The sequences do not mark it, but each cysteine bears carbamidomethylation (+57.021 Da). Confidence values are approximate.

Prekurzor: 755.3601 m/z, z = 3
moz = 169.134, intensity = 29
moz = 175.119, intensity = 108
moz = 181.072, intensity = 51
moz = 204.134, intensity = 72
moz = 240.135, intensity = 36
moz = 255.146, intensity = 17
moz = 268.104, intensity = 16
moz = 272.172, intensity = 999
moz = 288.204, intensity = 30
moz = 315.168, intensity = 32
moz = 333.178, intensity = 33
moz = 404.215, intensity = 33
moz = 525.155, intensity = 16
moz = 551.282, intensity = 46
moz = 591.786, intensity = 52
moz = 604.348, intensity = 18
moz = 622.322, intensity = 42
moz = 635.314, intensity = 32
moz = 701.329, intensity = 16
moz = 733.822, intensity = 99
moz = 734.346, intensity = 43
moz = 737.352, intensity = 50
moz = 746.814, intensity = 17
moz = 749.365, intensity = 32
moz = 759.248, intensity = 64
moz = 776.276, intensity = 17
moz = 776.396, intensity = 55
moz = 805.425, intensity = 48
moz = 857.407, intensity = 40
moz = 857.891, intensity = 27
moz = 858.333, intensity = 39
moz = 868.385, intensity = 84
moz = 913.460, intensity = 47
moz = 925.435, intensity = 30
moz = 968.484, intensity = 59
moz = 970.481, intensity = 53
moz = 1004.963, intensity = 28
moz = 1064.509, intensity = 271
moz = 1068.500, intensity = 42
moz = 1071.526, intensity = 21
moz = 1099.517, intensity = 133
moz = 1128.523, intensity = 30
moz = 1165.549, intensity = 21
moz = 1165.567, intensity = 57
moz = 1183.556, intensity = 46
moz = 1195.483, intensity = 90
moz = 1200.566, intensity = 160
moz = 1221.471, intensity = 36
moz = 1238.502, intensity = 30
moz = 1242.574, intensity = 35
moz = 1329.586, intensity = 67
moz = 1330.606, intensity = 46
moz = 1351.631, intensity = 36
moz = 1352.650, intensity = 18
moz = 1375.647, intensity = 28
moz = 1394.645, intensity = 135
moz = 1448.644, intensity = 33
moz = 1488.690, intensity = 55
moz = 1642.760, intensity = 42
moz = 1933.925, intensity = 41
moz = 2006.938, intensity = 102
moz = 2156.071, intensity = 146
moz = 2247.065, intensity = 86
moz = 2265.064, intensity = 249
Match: KEGNAIYHGETPVMDAFAEGK (99%)
Elemental formula: C99H150N26O33S
Bonds covered: 15 of 20
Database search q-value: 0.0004
Source protein: 2,3-bisphosphoglycerate-independent phosphoglycerate mutase (NEMVEDRAFT_v1g183697, A7RZB7)
Residues: 22-42
Protein's organism: Nematostella vectensis
Residues the ladder does not order: N4-Y7, P12-V13, G20-K21
Peak labels:
204.134  y2
240.135  b2-H2O
315.168  b3
333.178  y3
404.215  y4
551.282  y5
591.786  b11-H2O 2+
622.322  y6
737.352  y7
749.365  prec-H2O 3+
776.396  b7
857.407  b16 2+
868.385  y8
913.460  b8
970.481  b9
1064.509  y10
1068.500  y20 2+
1071.526  a10
1099.517  b10
1165.549  y11
1183.556  b11-NH3
1200.566  b11
1351.631  y13
1488.690  y14
1642.760  b15
2006.938  y19

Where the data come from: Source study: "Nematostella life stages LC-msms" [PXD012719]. Sample origin: Nematostella vectensis. Proteins were subjected to digestion with trypsin. Instrument = Q Exactive. Fragment m/z values are singly charged equivalents where a charge could be assigned, and as recorded otherwise.